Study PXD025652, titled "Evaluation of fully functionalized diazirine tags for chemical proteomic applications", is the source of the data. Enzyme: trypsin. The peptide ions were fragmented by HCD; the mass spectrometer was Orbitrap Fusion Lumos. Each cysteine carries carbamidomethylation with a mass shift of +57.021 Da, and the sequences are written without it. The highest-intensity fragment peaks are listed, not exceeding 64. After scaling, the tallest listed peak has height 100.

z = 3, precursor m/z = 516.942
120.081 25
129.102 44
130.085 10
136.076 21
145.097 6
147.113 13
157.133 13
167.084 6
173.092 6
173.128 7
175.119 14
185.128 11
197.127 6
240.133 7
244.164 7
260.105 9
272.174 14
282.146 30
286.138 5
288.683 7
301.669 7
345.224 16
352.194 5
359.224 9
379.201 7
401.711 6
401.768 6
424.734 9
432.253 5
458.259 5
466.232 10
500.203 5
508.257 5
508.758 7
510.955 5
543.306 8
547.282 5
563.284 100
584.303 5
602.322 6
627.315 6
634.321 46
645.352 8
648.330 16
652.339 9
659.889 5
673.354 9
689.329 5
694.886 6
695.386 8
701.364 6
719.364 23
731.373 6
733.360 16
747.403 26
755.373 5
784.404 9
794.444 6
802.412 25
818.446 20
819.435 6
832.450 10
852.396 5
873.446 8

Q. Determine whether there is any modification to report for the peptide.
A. Negative.

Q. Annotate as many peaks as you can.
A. y1 at 147.113; y3 at 379.201; y4 at 466.232; y5 at 563.284; y5(2+) at 282.146; y6 at 634.321; y7 at 747.403; y8 at 818.446; y12(2+) at 645.352; b2 at 260.105; b6 at 731.373; b7 at 802.412; b7(2+) at 401.711; b8(2+) at 458.259; y1-H2O at 129.102; y1-NH3 at 130.085; b7-H2O at 784.404; internal-TA-CO at 145.097; internal-AL-CO at 157.133; internal-TA at 173.092; internal-AL at 185.128; internal-PST at 286.138

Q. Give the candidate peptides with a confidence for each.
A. MQKEITALAPSTMK [confident]